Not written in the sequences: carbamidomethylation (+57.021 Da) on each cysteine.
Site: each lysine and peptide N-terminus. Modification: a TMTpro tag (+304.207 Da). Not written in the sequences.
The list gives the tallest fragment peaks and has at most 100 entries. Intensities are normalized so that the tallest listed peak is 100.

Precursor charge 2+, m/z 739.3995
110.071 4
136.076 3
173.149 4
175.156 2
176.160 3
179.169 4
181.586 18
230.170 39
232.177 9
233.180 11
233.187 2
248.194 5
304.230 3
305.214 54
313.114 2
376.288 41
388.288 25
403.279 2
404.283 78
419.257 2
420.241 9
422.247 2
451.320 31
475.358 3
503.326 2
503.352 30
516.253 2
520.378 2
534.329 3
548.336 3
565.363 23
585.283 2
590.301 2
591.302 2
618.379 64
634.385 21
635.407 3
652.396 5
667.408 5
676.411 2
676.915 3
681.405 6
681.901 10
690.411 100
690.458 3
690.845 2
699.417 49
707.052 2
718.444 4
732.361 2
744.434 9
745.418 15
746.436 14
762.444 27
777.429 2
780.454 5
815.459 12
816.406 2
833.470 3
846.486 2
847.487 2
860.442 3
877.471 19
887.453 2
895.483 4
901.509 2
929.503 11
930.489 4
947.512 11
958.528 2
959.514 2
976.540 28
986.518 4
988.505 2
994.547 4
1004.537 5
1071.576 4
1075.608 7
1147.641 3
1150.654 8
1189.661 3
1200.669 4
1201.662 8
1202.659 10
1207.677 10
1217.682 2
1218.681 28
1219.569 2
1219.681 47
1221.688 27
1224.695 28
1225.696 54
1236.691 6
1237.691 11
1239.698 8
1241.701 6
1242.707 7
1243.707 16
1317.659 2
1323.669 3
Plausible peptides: {"VVDQS(ph)NK": "near certain, 99%"}
Modifications: phosphorylation on S5; Elemental formula: C48[13C]14H107N12[15N]4O22P; Monoisotopic mass: 1476.7835 Da; Bonds covered: 6 of 6; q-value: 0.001; Protein: RuvB-like helicase (PF3D7_1106000, Q8IIU3); Organism: Plasmodium falciparum; Order taken from the database: none
Assigned peaks:
| m/z | ion |
|---|---|
| 305.214 | intact tag |
| 376.288 | a1 |
| 404.283 | b1 |
| 451.320 | y1 |
| 475.358 | a2 |
| 503.352 | b2 |
| 548.336 | y2-NH3 |
| 565.363 | y2 |
| 618.379 | b3 |
| 634.385 | y3-H3PO4 |
| 690.411 | precursor-H3PO4^2+ |
| 718.444 | a4 |
| 732.361 | y3 |
| 746.436 | b4 |
| 762.444 | y4-H3PO4 |
| 815.459 | b5-H3PO4 |
| 877.471 | y5-H3PO4 |
| 929.503 | b6-H3PO4 |
| 976.540 | y6-H3PO4 |

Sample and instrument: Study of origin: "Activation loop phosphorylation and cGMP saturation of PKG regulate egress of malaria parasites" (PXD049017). The sample comes from Plasmodium falciparum 3D7. Cleavage enzyme: trypsin. Instrument: Orbitrap Eclipse; fragmentation: HCD.